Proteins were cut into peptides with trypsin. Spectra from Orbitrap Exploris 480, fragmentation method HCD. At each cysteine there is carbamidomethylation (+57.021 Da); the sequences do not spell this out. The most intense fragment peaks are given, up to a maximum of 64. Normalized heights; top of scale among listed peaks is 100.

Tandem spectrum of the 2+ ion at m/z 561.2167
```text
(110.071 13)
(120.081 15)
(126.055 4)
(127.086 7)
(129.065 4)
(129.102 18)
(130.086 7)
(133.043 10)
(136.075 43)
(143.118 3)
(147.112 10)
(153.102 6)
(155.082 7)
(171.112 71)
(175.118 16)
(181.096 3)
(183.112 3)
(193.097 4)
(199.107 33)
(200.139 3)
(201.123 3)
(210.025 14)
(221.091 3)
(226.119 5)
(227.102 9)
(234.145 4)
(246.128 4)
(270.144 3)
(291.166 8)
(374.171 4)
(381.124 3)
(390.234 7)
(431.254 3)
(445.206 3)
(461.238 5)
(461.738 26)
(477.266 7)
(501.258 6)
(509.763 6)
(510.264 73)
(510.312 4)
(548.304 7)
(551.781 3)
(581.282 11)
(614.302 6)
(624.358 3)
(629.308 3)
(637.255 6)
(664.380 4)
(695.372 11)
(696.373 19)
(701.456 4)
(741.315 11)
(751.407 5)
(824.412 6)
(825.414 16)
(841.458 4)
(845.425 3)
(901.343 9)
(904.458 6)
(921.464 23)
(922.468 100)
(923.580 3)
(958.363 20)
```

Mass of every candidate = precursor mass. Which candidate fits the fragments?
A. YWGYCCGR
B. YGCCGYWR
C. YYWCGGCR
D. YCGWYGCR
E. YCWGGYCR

B (YGCCGYWR).

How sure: high
Identified fragments:
C(cam) immonium: 133.043
Y immonium: 136.075
y1: 175.118
a2: 193.097
b2: 221.091
b3: 381.124
y4: 581.282
y5: 741.315
y6: 901.343
y7: 958.363
Probably mixed in: TPPEFASVGSK, 2+, precursor 560.29. Ions: y1 147.112, b2 199.107, y2 234.145, y3 291.166, y4 390.234, y5 477.266, y6 548.304, y7 695.372, y8 824.412, y9 921.464